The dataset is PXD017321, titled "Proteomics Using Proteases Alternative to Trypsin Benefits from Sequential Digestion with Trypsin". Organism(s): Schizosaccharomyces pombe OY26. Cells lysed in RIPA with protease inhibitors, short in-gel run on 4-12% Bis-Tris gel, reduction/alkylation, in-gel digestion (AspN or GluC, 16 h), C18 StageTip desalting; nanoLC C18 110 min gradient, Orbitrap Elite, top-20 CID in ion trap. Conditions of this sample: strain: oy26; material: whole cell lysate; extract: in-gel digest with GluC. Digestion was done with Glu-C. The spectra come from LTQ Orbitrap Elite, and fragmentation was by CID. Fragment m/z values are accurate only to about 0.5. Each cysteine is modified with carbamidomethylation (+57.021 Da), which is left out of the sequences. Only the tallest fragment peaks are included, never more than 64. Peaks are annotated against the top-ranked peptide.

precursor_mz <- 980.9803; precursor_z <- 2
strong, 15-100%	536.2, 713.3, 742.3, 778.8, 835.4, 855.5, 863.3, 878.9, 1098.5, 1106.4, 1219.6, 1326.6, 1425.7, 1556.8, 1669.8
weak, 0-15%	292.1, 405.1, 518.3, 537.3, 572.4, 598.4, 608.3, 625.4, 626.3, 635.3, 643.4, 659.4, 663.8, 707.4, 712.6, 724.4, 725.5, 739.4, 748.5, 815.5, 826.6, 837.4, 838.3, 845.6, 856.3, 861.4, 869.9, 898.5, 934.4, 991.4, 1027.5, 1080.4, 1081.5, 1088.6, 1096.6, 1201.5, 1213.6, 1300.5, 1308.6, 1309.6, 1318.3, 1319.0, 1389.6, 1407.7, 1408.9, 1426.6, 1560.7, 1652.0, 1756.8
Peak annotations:
1425.7 → b15
1219.6 → y12
1098.5 → b12
1669.8 → b17
1106.4 → y11
536.2 → y5
1556.8 → b16
863.3 → y8
1326.6 → b14
742.3 → b8
855.5 → b9
1213.6 → b13
1407.7 → b15-H2O
1201.5 → y12-H2O
635.3 → y6
991.4 → y10
518.3 → y5-H2O
1408.9 → b15-H2O isotope
643.4 → b7
1080.4 → b12-H2O
1560.7 → y16
626.3 → b7-NH3
1426.6 → b15 isotope
838.3 → b9-NH3
724.4 → b8-H2O
1389.6 → y14
748.5 → y7
537.3 → y5 isotope
1027.5 → b11
934.4 → y9
625.4 → b7-H2O
856.3 → b9 isotope
837.4 → b9-H2O
1308.6 → b14-H2O
405.1 → y4
292.1 → y3
Candidates:
* VSDVGNAVLDGADLVMLSGE 0.99
Molecular formula: C82H137N21O32S
Calculated monoisotopic mass: 1959.9459 Da
Mass error: +0.1 ppm
Backbone bonds with an ion: 13 of 19
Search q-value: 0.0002
Organism: Schizosaccharomyces pombe
Residues the ladder does not order: V1-V4, G5-N6, S18-E20